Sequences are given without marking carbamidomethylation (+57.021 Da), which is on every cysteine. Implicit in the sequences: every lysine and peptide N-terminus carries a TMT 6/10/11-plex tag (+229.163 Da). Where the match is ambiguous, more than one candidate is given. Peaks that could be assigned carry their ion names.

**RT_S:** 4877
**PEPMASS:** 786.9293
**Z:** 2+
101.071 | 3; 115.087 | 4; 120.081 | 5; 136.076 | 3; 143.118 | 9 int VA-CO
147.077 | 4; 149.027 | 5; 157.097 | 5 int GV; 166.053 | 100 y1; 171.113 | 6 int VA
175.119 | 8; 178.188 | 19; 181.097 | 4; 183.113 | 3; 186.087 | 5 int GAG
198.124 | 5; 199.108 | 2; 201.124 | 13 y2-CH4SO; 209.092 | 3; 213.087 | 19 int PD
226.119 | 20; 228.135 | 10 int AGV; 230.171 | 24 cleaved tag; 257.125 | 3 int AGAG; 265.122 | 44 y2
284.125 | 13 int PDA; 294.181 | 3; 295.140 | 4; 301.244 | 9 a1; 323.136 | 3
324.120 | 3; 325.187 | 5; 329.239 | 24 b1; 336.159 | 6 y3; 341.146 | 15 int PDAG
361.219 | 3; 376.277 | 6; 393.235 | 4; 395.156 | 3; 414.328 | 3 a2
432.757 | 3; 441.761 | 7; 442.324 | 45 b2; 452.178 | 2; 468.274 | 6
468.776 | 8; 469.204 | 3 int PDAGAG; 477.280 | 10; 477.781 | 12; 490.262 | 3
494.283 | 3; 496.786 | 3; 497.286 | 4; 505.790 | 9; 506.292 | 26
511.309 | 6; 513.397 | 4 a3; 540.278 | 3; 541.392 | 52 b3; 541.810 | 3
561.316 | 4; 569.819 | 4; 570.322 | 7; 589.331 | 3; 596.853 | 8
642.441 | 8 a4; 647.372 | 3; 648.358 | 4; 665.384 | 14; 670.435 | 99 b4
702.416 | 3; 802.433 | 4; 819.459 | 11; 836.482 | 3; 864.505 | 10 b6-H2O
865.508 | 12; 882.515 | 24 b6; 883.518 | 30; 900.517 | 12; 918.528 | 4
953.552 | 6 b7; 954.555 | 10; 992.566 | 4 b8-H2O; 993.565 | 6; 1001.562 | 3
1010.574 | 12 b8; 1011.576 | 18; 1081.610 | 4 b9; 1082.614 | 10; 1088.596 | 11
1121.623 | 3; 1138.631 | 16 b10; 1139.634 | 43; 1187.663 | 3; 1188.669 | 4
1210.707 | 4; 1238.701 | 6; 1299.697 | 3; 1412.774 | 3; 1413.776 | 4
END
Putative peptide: VLVEPDAGAGVAVM[Oxidation] (firm)
Modified residues: oxidation on M14; Molecular formula: C66[13C]4H118N15[15N]O22S; Theoretical neutral mass: 1571.8432 Da; Mass error: +0.5 ppm; Bonds covered: 12 of 13; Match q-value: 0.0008; Species: Homo sapiens; Observed mass: 1571.844 Da; Cleavage: one end was not made by the enzyme

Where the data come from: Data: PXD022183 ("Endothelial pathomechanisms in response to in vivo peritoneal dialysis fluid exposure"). The sample material stems from Homo sapiens. Proteins were digested with trypsin. MS2 spectra: HCD, acquired on Q Exactive.